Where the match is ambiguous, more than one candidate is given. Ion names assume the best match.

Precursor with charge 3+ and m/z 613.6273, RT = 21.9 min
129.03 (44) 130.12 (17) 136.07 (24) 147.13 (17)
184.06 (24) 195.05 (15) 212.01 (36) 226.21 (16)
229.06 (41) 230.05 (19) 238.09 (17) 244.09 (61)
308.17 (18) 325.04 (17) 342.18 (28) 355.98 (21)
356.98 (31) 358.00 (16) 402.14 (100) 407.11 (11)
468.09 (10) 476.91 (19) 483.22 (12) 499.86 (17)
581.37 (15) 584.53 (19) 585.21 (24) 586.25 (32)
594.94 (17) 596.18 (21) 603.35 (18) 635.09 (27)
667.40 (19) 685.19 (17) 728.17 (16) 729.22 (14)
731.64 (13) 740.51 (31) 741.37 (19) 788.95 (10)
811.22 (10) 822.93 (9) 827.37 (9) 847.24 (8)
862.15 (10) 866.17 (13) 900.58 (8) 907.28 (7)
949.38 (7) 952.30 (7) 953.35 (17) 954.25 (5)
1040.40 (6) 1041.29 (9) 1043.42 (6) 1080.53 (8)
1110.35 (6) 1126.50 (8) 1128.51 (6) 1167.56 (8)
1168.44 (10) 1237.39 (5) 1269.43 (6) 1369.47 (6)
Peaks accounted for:
- 147.13: y1
- 244.09: y2
- 407.11: y3
- 728.17: y6
- 952.30: y8
- 476.91: y8(2+)
- 1080.53: y9
- 1167.56: y10
- 584.53: y10(2+)
- 635.09: y11(2+)
- 1369.47: y12
- 685.19: y12(2+)
- 229.06: b2
- 342.18: b3
- 129.03: y1-H2O
- 226.21: y2-H2O
- 740.51: y13-H2O(2+)
- 212.01: b2-NH3
- 325.04: b3-NH3
- 136.07: immonium Y
Top hit: NNLQTTSQSHSFSYPK
How sure: 99%
Molecular formula: C79H119N23O28; Calculated mass: 1837.8595 Da; Precursor error: +0.3 ppm; Intensity explained: 40%; Backbone bonds with an ion: 11 of 15; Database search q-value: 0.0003; Neutral mass: 1837.860 Da; Order not fixed by the main ion series: S9-H10, S11-S13

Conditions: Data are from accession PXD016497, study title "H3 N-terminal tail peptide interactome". organism=Xenopus laevis. Conditions of this sample: material: egg extract; extract: biotinylated H3.3 N-terminal tail peptide pull-down, streptavidin beads. For digestion, trypsin was used. Precursors were fragmented using HCD; instrument: Orbitrap Fusion. Low-resolution MS/MS; allow 0.5 m/z on fragment masses.